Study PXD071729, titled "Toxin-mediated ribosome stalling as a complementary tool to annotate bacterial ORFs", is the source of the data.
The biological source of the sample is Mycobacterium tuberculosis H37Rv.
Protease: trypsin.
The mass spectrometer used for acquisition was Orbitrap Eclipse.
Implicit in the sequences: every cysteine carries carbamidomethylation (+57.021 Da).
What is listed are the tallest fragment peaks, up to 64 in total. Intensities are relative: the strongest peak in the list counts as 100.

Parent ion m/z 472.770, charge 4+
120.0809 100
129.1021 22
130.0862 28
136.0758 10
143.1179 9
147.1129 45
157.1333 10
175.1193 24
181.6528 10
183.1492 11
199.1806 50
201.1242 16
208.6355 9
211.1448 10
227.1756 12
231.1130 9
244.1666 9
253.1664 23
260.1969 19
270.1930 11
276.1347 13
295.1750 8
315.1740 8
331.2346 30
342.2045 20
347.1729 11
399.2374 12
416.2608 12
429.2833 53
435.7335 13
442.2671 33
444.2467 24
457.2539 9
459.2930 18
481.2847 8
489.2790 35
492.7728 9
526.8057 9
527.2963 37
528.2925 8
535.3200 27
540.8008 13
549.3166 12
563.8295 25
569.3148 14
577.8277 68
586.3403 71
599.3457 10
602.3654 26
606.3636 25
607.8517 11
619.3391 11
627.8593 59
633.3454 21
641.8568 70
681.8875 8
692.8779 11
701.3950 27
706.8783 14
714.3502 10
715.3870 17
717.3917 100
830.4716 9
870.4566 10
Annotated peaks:
y1 +K 147.1129
y2 +I 260.1969
y3 +A 331.2346
y4 +Q 459.2930
y5 +F 606.3636
y11 2+ 607.8517
b2 +IR 270.1930
b3 +E 399.2374
b4 +Q 527.2963
b7 2+ +FGR 444.2467
b8 2+ +P 492.7728
b9 2+ +I 549.3166
b10 2+ +G 577.8277
b11 2+ +Q 641.8568
b12 2+ +F 715.3870
y1-H2O 129.1021
y1-NH3 130.0862
y4-NH3 442.2671
y5-NH3 2+ 295.1750
y6-NH3 717.3917
y11-NH3 2+ 599.3457
b2-NH3 253.1664
b6-NH3 714.3502
b7-NH3 870.4566
b7-NH3 2+ 435.7335
b9-NH3 2+ 540.8008
b10-NH3 2+ 569.3148
b11-NH3 2+ 633.3454
b12-NH3 2+ 706.8783
int(PI-CO) 183.1492
int(PI) 211.1448
int(QF) 276.1347
int(FQA) 347.1729
imm. F 120.0809
Proposed peptide: IREQFGRPIGQFQAIK
Estimated probability: 0.99
Formula: C86H138N26O22
Monoisotopic mass: 1887.0479 Da
Share of listed intensity explained: 59%
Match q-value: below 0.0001
Protein's organism: Mycobacterium tuberculosis
Likely also present: LIDLGAVSR (2+, m/z 472.28): y1 175.1193, b2 227.1756, b3 342.2045, y5 489.2790, y6 602.3654, y8 830.4716